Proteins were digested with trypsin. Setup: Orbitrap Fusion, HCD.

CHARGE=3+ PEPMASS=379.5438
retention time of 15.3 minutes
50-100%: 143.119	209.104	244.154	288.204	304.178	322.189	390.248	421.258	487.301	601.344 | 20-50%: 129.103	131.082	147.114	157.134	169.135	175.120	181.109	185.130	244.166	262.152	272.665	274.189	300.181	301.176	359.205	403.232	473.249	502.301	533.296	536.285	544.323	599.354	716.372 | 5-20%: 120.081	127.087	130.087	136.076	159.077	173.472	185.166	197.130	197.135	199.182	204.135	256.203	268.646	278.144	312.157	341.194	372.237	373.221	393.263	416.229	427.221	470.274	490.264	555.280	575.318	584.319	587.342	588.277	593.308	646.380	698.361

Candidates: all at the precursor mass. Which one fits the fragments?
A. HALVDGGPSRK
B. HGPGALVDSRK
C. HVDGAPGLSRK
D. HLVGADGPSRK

A fits best. Count of matched b and y ions: 15 for A, 2 for B, 2 for C and 7 for D.

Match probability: 99%
Peak labels: 129.103: y1-H2O; 130.087: y1-NH3; 147.114: y1; 157.134: internal AL-CO; 181.109: a2; 185.130: internal AL; 209.104: b2; 244.154: y4++; 268.646: b5++; 272.665: y5++; 301.176: y6++; 304.178: b3-H2O; 322.189: b3; 341.194: internal PSR; 372.237: y3-H2O; 373.221: y3-NH3; 390.248: y3; 393.263: a4; 421.258: b4; 470.274: y4-NH3; 487.301: y4; 536.285: b5; 544.323: y5; 584.319: y6-NH3; 593.308: b6; 601.344: y6; 698.361: y7-H2O; 716.372: y7